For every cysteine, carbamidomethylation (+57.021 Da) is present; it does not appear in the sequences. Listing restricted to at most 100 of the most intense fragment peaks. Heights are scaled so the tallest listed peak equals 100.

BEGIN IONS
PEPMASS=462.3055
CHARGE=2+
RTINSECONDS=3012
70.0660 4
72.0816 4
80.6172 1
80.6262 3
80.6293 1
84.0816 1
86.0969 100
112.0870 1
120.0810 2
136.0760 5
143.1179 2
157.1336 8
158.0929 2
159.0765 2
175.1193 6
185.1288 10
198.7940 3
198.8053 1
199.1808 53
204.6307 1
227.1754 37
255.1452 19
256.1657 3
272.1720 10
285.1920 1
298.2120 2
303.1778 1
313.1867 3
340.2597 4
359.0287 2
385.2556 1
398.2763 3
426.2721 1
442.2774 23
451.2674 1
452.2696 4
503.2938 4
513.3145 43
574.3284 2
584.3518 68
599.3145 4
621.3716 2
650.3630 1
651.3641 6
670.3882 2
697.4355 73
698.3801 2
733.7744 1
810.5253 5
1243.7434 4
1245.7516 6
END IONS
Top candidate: LLLAAGIPR
Match probability: 0.99
Lower-ranked matches: none
PTMs: none
Molecular formula: C43H78N12O10
Calculated mass: 922.5964 Da
Error: +0.1 ppm
Explained intensity: 86%
Bonds covered: 8 of 8
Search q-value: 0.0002
Order taken from the database: none
Assigned peaks: 86.0969 imm L/I, 697.4355 y7, 584.3518 y6, 199.1808 a2, 513.3145 y5, 227.1754 b2, 442.2774 y4, 255.1452 y2-NH3, 272.1720 y2, 185.1288 int LA, 157.1336 int LA-CO, 175.1193 y1, 810.5253 y8, 340.2597 b3, 70.0660 imm P, 313.1867 int LAAG, 256.1657 int LAA, 298.2120 int LLA, 158.0929 y1-NH3, 112.0870 imm R-NH3, 385.2556 y3

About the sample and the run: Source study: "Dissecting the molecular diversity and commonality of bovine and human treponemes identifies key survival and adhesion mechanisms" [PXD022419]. Proteins were digested with trypsin. For these measurements the instrument was Q Exactive.